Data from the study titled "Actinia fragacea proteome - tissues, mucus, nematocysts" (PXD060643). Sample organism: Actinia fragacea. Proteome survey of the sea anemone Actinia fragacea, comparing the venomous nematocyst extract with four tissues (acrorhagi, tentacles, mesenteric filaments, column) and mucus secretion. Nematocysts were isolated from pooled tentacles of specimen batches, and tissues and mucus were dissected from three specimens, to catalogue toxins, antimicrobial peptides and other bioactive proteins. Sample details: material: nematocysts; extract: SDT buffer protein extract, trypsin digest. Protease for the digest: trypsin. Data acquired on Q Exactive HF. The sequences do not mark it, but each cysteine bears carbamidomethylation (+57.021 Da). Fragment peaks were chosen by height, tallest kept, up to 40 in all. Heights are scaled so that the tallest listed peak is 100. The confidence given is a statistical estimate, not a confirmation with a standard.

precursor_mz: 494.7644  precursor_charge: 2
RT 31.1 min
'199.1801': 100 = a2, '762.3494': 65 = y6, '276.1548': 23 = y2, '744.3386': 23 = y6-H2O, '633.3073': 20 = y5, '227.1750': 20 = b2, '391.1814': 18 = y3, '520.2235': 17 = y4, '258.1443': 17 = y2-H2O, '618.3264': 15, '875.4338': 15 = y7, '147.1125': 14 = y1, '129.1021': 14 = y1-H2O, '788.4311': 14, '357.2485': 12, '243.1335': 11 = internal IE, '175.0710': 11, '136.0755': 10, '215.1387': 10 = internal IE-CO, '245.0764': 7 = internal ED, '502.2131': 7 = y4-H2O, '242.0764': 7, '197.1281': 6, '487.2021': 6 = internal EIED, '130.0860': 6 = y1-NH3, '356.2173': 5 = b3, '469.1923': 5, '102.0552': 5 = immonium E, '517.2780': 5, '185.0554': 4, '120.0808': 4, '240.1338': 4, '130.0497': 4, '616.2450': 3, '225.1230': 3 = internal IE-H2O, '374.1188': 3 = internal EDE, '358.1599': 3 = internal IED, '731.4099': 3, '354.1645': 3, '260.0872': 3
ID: LIEIEDEK
Conf.: firm, 99%
PTMs: none; Calculated monoisotopic mass: 987.5124 Da; Intensity explained: 78%; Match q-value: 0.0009; From protein: 40S ribosomal protein S6 (LOC116294612, A0A6P8HP05); Position in protein: 15-22; Observed mass: 987.514 Da; Stretches of unproven order: none